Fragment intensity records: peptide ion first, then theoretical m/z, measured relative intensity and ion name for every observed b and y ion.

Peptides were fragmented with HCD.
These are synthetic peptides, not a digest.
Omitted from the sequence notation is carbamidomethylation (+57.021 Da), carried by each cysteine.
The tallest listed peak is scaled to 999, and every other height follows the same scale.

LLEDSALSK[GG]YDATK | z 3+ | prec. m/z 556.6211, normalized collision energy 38
147.11 230 y1
227.18 270 b2
248.16 240 y2
319.20 340 y3
356.22 10 b3
420.22 30 y6^2
434.22 410 y4
463.73 70 y7^2
520.27 70 y8^2
555.79 20 y9^2
558.28 20 b5
597.29 759 y5
599.31 40 y10^2
629.31 40 b6
656.82 10 y11^2
721.34 50 y12^2
839.43 290 y6
926.46 999 y7
1039.54 390 y8
1110.58 120 y9
1197.61 110 y10
1312.64 70 y11

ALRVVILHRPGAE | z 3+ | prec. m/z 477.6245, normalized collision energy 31
148.06 220 y1
185.13 50 b2
219.10 30 y2
220.65 20 b4^2
270.19 110 b5^2
326.73 50 b6^2
333.67 480 y6^2
341.23 40 b3
373.17 260 y4
383.27 20 b7^2
390.21 240 y7^2
440.30 90 b4
446.75 40 y8^2
451.80 50 b8^2
529.27 370 y5
529.85 290 b9^2
539.37 659 b5
545.82 10 y10^2
606.89 110 b11^2
623.87 50 y11^2
642.41 290 b12^2
652.45 749 b6
666.33 999 y6
680.41 40 y12^2
765.53 280 b7
779.42 350 y7
892.50 50 y8

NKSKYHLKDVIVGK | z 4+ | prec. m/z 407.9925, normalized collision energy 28
147.11 380 y1
152.10 40 y3^2
204.13 819 y2
208.65 90 y4^2
243.15 60 b2
303.20 999 y3
311.17 20 b5^2
330.18 20 b3
333.86 20 b8^3
336.88 10 y9^3
372.20 110 b9^3
379.70 30 b6^2
379.74 30 y7^2
391.23 20 y10^3
405.23 120 b10^3
416.29 280 y4
433.93 609 y11^3
436.28 40 y8^2
442.92 50 b11^3
462.94 200 y12^3
500.29 120 b8^2
504.81 80 y9^2
505.64 90 y13^3
515.36 40 y5
557.80 220 b9^2
586.35 80 y10^2
607.34 380 b10^2
621.34 20 b5
630.38 60 y6
650.39 30 y11^2
663.88 70 b11^2
693.91 20 y12^2
758.48 20 y7
871.48 30 b7

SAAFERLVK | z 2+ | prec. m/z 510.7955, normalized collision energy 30
147.11 511 y1
159.08 866 b2
230.11 355 b3
246.18 111 y2
331.67 67 b6^2
377.18 22 b4
388.21 89 b7^2
396.24 178 y6^2
431.76 999 y7^2
467.28 422 y8^2
515.37 178 y4
644.41 377 y5
662.33 178 b6
775.41 311 b7
791.48 710 y6
862.51 955 y7
874.48 533 b8
933.55 44 y8

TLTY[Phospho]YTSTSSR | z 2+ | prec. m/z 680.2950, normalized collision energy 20
175.12 20 y1
215.14 260 b2
262.15 30 y2
316.19 80 b3
349.18 70 y3
450.23 70 y4
537.26 160 y5
559.22 80 b4
573.23 999 y9^2
629.77 70 y10^2
638.31 170 y6
722.28 80 b5
801.37 190 y7
823.33 60 b6
910.36 20 b7
1011.41 10 b8
1044.40 180 y8
1145.45 480 y9

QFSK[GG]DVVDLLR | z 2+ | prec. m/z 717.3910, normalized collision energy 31
175.12 290 y1
276.13 120 b2
288.20 160 y2
363.17 40 b3
401.29 390 y3
516.31 569 y4
536.31 190 y8^2
579.83 290 y9^2
615.38 639 y5
653.36 90 y10^2
714.45 470 y6
819.40 10 b6
829.48 999 y7
1071.62 150 y8
1158.65 450 y9
1305.72 30 y10

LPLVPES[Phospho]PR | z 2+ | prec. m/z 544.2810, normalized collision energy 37
175.12 190 y1
211.14 999 b2
272.17 529 y2
324.23 220 b3
333.14 70 y5^2
423.30 50 b4
439.17 30 y3
665.27 370 y5
764.33 120 y6
974.47 20 y8

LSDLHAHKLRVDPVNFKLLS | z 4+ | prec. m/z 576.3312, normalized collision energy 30
106.05 170 y1
110.07 80 imm(H)
201.12 300 b2
219.13 160 y2
316.15 70 b3
319.17 30 b6^2
332.22 40 y3
361.22 10 y6^2
410.75 20 y7^2
429.23 20 b4
451.75 20 b8^2
459.28 20 y8^2
460.31 90 y4
462.59 579 b12^3
494.94 230 b13^3
510.31 20 y13^3
527.97 40 b14^3
565.98 60 b15^3
579.68 30 y15^3
586.34 110 b10^2
607.38 100 y5
615.00 70 b16^3
625.36 110 y16^3
644.37 20 y11^2
657.70 420 b17^3
663.06 140 y17^3
693.39 220 b12^2
695.40 480 b18^3
700.92 60 y12^2
701.40 380 y18^3
721.42 270 y6
730.41 999 y19^3
733.09 30 b19^3
741.91 260 b13^2
764.96 50 y13^2
791.45 100 b14^2
820.49 40 y7
833.49 50 y14^2
848.47 110 b15^2
869.01 30 y15^2
917.55 190 y8
922.00 100 b16^2
986.05 50 b17^2

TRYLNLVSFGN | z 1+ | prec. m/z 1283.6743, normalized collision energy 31
258.16 739 b2
648.35 869 b5
761.43 521 b6
860.50 739 b7
947.53 456 b8
1094.60 521 b9
1151.62 999 b10
1182.63 521 y10